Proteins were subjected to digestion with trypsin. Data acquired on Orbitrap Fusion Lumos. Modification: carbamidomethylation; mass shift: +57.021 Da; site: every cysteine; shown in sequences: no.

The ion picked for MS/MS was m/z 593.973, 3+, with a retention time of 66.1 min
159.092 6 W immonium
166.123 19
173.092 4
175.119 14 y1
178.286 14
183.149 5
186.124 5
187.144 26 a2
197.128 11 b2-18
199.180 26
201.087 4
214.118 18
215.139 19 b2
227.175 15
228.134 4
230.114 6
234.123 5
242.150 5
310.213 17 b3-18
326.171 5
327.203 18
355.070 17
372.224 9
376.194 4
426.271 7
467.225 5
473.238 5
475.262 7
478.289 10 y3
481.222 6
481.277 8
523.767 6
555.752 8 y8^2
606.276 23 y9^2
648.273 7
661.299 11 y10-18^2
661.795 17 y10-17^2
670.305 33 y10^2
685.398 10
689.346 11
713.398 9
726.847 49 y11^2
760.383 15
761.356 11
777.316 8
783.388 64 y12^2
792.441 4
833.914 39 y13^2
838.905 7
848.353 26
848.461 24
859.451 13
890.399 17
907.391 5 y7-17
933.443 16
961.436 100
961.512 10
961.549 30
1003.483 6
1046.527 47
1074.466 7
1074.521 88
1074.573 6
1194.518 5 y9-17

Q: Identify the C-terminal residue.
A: It is arginine (R).

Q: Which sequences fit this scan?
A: LTLLQTWSEDDFRR - 99%

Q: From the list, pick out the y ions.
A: y1, y3, y8, y9, y10, y11, y12 and y13.